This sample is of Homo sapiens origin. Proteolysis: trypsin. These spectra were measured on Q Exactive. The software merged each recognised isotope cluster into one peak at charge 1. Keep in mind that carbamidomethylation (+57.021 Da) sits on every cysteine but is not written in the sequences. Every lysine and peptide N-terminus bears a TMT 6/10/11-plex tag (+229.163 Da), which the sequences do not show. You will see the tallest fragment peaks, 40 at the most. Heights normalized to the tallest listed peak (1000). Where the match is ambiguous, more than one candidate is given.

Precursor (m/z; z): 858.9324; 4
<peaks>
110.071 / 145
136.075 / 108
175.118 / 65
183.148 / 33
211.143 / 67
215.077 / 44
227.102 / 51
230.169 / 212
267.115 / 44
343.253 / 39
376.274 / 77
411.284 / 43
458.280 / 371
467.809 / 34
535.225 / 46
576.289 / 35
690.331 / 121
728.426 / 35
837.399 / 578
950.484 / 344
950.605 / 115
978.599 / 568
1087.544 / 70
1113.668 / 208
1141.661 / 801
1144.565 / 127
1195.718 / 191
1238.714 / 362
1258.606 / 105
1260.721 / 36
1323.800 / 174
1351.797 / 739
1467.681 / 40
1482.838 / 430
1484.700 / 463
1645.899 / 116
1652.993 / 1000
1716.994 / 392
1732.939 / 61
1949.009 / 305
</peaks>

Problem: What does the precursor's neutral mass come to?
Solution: In daltons, 3431.700, from (m/z − 1.00728) × 4.

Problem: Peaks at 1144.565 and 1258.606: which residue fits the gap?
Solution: That is a gap of 114.041, so it matches asparagine (N) (residue mass 114.043).

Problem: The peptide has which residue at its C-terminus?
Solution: The residue is arginine (R).

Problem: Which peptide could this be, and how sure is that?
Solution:
#1 YKVEYPIMYSTDPENGHIFNCIQR (0.99)

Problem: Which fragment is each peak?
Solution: immonium H at 110.071, immonium Y at 136.075, y1 at 175.118, PI-CO internal at 183.148, PI internal at 211.143, PE internal at 227.102, cleaved tag at 230.169, PENGH internal at 535.225, y4 at 576.289, y5 at 690.331, y6 at 837.399, y7 at 950.484, a4 at 950.605, b4 at 978.599, y8 at 1087.544, a5 at 1113.668, b5 at 1141.661, y9 at 1144.565, b6 at 1238.714, y10 at 1258.606, a7 at 1323.800, b7 at 1351.797, y12-NH3 at 1467.681, b8 at 1482.838, y12 at 1484.700, b9 at 1645.899, b10 at 1732.939, b12 at 1949.009

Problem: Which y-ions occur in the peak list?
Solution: y1, y4, y5, y6, y7, y8, y9, y10 and y12.

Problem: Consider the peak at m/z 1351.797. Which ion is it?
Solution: The m/z 1351.797 peak is b7, meaning the first 7 residues (YKVEYPI), charge 1+.

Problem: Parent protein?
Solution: Glutathione S-transferase 3, mitochondrial (MGST3, O14880), residues 36 to 59.

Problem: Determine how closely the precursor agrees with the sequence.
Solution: Theory gives m/z 858.9335; the error is then -1.3 ppm.